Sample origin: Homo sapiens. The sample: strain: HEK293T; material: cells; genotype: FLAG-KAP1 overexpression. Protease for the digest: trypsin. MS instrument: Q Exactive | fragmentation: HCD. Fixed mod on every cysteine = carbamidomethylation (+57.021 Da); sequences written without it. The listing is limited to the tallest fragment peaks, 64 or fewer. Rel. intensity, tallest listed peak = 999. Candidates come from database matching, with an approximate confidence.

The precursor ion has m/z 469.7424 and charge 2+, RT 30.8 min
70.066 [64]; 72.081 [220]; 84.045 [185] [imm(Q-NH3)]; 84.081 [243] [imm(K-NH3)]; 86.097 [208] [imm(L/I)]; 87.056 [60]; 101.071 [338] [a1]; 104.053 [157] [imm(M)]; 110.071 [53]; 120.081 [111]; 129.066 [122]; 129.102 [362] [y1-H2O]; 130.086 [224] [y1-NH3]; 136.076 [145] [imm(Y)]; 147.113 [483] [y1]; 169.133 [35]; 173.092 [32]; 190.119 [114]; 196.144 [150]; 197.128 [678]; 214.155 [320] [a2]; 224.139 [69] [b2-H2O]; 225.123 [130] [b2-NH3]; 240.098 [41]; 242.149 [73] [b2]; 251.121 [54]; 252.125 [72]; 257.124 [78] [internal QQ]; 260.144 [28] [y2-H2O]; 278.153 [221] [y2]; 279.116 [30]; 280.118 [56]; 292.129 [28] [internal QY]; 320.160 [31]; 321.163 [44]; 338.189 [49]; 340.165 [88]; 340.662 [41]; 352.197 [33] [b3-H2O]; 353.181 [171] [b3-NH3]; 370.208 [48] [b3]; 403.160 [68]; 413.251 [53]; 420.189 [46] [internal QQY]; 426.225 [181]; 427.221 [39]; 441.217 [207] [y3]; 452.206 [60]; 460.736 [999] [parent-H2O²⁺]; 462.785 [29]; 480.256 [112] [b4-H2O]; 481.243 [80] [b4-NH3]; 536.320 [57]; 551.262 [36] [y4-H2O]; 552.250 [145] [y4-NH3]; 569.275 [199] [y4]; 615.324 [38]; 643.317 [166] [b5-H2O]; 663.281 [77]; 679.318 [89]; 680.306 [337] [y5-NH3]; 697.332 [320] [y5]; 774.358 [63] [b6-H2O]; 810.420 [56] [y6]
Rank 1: QIQQYMK
Conf.: very high
Precursor error: +1.2 ppm
Bond coverage: 6 of 6
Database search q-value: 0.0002
Protein's organism: Homo sapiens
Precursor neutral mass: 937.470 Da